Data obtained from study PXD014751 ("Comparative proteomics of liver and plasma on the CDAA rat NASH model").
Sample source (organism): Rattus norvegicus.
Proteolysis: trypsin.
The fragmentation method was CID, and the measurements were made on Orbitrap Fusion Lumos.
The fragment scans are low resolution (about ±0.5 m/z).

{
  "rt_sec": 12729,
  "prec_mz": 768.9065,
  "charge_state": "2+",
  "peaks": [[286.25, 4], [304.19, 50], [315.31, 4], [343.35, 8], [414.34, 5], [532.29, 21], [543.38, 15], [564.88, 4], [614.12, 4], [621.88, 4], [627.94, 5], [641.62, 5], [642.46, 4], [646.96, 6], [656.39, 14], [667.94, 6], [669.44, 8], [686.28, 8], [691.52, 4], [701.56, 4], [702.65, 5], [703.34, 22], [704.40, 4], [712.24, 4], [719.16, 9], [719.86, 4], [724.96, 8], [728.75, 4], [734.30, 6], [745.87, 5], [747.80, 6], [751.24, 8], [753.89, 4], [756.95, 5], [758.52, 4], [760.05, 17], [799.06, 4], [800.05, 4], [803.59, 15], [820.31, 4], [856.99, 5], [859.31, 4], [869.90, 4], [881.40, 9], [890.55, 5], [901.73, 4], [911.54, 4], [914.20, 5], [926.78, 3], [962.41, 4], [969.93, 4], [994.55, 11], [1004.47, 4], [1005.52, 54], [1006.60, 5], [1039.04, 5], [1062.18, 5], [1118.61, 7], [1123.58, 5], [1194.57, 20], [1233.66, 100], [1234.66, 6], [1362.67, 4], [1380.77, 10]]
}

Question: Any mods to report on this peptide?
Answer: Yes, it carries a TMT 6/10/11-plex tag on the N-terminus.

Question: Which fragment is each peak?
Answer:
ion	m/z
y2-H2O	286.25
y2	304.19
a1	315.31
b1	343.35
b2	414.34
y4	532.29
b3	543.38
b4	656.39
y6	734.30
precursor-H2O^2	760.05
b5	803.59
y7	881.40
b6	890.55
y8	994.55
b7	1005.52
b7 M+1	1006.60
b8	1118.61
y9	1123.58
y10	1194.57
b9	1233.66
b9 M+1	1234.66
b10	1362.67

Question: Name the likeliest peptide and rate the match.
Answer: (+229.16)-IAELFSDLDER - firm, 99%

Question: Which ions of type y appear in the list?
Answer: y2, y4, y6, y7, y8, y9 and y10.

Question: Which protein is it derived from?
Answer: Serine (or cysteine) proteinase inhibitor, clade A, member 3C (Serpina3c, A0A0G2JSK1), residues 188 to 198.